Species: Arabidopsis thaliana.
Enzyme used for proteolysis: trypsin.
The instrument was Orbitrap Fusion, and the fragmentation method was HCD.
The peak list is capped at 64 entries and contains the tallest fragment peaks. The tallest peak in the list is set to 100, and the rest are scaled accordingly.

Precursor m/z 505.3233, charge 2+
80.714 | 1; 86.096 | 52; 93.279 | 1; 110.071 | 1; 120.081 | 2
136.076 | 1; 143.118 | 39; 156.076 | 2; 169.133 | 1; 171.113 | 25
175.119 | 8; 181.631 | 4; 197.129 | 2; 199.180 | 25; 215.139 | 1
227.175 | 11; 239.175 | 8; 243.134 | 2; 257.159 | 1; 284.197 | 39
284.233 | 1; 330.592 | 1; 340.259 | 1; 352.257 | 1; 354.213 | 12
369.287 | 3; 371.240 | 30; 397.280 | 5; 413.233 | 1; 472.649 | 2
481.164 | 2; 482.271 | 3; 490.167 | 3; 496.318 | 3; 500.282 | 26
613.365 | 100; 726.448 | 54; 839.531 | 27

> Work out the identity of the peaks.
immonium L/I 86.10; a2+ 143.12; int. PV-CO 169.13; b2+ 171.11; y1+ 175.12; int. PV 197.13; int. IL-CO 199.18; int. IE-CO 215.14; int. IL 227.18; int. IE 243.13; y2-NH3+ 257.16; b3+ 284.20; int. ILI 340.26; y3-NH3+ 354.21; a4+ 369.29; y3+ 371.24; b4+ 397.28; y4-H2O+ 482.27; precursor-H2O++ 496.32; y4+ 500.28; y5+ 613.37; y6+ 726.45; y7+ 839.53

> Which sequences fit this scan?
GILIIEPVR
Probability: 99%
Next best: -

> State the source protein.
Protein TIC 214 (TIC214, P56785), residues 1608 to 1616 (shared; other genes: 1).

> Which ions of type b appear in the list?
b2, b3 and b4.

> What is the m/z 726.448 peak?
The signal at m/z 726.448 corresponds to y6+, namely the last 6 residues (IIEPVR), charge 1+.

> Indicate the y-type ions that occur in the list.
y1, y3, y4, y5, y6 and y7.